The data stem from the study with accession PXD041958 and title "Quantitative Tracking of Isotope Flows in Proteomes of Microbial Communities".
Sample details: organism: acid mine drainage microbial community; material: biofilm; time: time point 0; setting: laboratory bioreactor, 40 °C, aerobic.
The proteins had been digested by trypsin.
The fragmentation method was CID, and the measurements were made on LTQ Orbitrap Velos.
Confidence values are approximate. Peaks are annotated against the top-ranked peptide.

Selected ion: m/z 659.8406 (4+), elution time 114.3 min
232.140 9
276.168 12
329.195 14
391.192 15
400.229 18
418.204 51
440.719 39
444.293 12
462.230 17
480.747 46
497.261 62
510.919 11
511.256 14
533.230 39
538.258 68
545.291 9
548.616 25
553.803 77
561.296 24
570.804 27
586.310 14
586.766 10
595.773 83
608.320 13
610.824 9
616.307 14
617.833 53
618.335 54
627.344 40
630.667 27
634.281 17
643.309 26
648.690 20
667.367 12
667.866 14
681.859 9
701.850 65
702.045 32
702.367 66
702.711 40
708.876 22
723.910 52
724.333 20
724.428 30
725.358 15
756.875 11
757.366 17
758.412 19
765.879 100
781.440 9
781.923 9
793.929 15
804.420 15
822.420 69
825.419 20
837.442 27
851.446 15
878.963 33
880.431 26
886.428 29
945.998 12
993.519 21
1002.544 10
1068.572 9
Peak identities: y2 = 232.140; y4 = 418.204; y5 = 533.230; y6 = 634.281; y9^2+ = 480.747; y10^2+ = 538.258; y11^2+ = 595.773; y13^2+ = 701.850; y14^2+ = 765.879; y14^3+ = 510.919; y15^2+ = 822.420; y15^3+ = 548.616; y16^2+ = 878.963; y16^3+ = 586.310; b8 = 880.431; b8^2+ = 440.719; b9 = 993.519; b9^2+ = 497.261; b10^2+ = 553.803; b11^2+ = 617.833; b12^2+ = 667.367; b13^2+ = 723.910; b17^3+ = 630.667; b19^3+ = 702.045; y11-H2O^2+ = 586.766; y12-H2O^2+ = 643.309; y14-H2O^2+ = 756.875; y14-NH3^2+ = 757.366; b10-NH3^2+ = 545.291; y14^3+ iso1 = 511.256; b11^2+ iso1 = 618.335; b12^2+ iso1 = 667.866
Rank 1: AHPDVFNVLLQVLDDGRLTDGQ[Deamidated]GR [95%]
Chemical formula: C114H182N34O38 | Mass error: -0.8 ppm | Share of listed intensity explained: 66% | Precursor neutral mass: 2635.333 Da | Order taken from the database: A1-V8, G16-R17, G21-Q22, G23-R24